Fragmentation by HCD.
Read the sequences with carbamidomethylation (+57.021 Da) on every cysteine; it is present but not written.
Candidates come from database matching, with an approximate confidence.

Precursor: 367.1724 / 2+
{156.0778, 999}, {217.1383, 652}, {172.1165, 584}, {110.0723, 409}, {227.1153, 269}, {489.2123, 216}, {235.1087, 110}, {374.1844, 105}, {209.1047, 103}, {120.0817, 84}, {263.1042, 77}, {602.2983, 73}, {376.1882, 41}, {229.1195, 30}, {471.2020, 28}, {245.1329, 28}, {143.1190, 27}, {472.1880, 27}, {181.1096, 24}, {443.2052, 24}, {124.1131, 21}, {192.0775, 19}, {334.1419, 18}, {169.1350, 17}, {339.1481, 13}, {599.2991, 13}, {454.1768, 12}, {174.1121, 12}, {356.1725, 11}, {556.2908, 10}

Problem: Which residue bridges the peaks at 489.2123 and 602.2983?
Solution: Delta = 113.0860; match: leucine or isoleucine (L/I) (residue mass 113.0841).

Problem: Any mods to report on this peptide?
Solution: No modifications to list.

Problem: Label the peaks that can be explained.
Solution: 156.0778 = y(1), 227.1153 = y(2), 374.1844 = y(3), 489.2123 = y(4), 602.2983 = y(5), 245.1329 = b(2), 209.1047 = y(2)-H2O, 356.1725 = y(3)-H2O, 471.2020 = y(4)-H2O, 217.1383 = a(2), 229.1195 = internal ID, 235.1087 = internal DF-CO, 263.1042 = internal DF, 334.1419 = internal DFA, 376.1882 = internal IDF, 110.0723 = Imm-H, 120.0817 = Imm-F

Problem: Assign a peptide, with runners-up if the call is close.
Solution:
- MIDFAH | near certain

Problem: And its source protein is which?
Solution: Inositol polyphosphate multikinase (IPMK, Q8NFU5), residues 383 to 388 (shared; other genes: 3).